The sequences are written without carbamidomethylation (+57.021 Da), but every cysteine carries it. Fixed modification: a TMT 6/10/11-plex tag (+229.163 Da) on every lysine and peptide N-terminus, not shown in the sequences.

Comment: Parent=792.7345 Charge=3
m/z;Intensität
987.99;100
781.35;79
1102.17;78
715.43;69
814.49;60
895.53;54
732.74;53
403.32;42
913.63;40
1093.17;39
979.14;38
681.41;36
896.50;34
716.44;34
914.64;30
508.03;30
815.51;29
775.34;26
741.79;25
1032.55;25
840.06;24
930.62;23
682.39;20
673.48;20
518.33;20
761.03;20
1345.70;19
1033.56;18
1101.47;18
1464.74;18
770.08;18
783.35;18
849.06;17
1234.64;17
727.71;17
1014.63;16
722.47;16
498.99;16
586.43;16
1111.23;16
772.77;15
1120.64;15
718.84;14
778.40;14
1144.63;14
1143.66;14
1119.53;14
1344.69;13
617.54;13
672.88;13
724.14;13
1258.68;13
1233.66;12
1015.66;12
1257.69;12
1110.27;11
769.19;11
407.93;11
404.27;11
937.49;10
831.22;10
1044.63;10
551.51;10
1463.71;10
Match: EAGVEVVTENSHTLYDLDR
Confidence: near certain, 99%
Formula: C99[13C]4H163N26[15N]O37
Matched intensity: 49%
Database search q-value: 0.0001
Protein match: Cryptochrome-2 (CRY2, Q49AN0)
Residues the ladder does not order: E1-V4, T13-L14, L17-R19
What each peak is:
ion	m/z
y3	403.32
y4	518.33
y5	681.41
y7	895.53
y8	1032.55
y9	1119.53
y10	1233.66
y10(2+)	617.54
y12	1463.71
y12(2+)	732.74
b4	586.43
b5	715.43
b6	814.49
b7	913.63
b8	1014.63
b9	1143.66
b10	1257.69
b12(2+)	741.79
y9-H2O(2+)	551.51
y11-NH3	1345.70
b11(2+) or y11-H2O(2+)	672.88
b11 or y11-H2O	1344.69
y3 isotope	404.27
y5 isotope	682.39
b5 isotope	716.44
b6 isotope	815.51
y7 isotope	896.50
b7 isotope	914.64
b8 isotope	1015.66
y8 isotope	1033.56

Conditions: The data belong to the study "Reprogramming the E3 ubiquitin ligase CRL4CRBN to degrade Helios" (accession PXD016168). Biological source: Homo sapiens. Conditions of this sample: run type: fraction series; strain: Jurkat; material: cells; health: T-cell acute lymphoblastic leukemia cell line; time: 4 hours; tmt channels: vehicle (DMSO) x3, ALV1 1 µM, ALV2 1 µM; fraction: 8. Peptides were generated by digestion with trypsin. For these measurements the instrument was Orbitrap Fusion Lumos and fragmentation was done by CID. Fragment masses are of low resolution, good to about 0.5 m/z.